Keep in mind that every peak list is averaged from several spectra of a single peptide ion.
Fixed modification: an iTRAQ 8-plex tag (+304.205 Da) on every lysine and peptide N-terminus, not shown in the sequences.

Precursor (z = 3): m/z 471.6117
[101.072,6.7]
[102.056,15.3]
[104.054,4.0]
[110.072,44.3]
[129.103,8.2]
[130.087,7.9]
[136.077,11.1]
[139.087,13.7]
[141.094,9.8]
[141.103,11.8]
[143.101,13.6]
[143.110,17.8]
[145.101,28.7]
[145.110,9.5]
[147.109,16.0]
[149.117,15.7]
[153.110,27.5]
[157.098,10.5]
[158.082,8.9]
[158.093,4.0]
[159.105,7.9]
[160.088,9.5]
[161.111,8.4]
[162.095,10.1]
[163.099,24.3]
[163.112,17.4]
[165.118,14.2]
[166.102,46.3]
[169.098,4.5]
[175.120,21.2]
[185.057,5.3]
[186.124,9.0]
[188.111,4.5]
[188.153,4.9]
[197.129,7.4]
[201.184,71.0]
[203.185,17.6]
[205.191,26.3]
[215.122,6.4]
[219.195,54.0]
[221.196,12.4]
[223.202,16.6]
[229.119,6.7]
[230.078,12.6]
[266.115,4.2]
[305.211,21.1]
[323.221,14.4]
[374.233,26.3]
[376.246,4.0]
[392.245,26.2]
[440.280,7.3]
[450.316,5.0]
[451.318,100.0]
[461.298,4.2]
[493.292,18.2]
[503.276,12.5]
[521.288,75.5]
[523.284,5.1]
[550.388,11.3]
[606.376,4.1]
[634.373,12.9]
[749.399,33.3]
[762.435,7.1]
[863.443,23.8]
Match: SEIDNVK
Probability: 99%
Molecular formula: C47[13C]14H105N15[15N]2O20
Monoisotopic mass: 1411.8132 Da
Share of listed intensity explained: 32%
Fragment matches: 451.318: y1, 550.388: y2, 392.245: b1, 521.288: b2, 634.373: b3, 749.399: b4, 863.443: b5, 762.435: y4-NH3, 503.276: b2-H2O, 493.292: a2, 606.376: a3, 102.056: immonium E, 305.211: whole tag

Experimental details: Species of origin: Escherichia coli. The fragments were produced by HCD.